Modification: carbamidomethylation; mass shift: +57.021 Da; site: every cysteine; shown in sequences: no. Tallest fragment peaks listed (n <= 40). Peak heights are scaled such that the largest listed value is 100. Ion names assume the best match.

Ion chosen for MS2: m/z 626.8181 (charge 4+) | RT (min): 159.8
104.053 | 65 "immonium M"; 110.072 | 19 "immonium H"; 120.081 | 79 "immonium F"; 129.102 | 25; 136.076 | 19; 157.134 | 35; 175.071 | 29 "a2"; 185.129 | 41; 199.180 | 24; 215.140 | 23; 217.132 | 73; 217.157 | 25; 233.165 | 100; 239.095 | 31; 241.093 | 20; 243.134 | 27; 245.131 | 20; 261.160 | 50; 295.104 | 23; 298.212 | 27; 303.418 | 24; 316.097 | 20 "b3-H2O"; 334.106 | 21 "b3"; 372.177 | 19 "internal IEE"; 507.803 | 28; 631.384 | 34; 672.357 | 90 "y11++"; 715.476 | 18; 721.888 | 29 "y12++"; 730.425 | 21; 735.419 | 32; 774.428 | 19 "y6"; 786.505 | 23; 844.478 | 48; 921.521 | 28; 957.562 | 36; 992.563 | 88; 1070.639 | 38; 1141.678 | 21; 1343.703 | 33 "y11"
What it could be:
#1 DSMMIEELLVPSKEQHLTFTR | 60%
Neutral mass: 2503.243 Da

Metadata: The sample is from Homo sapiens. Sample conditions: material: brain tissue; clinical group: idiopathic Parkinson's disease. The peptides result from digestion with trypsin. Instrument: Q Exactive HF (fragmentation by HCD).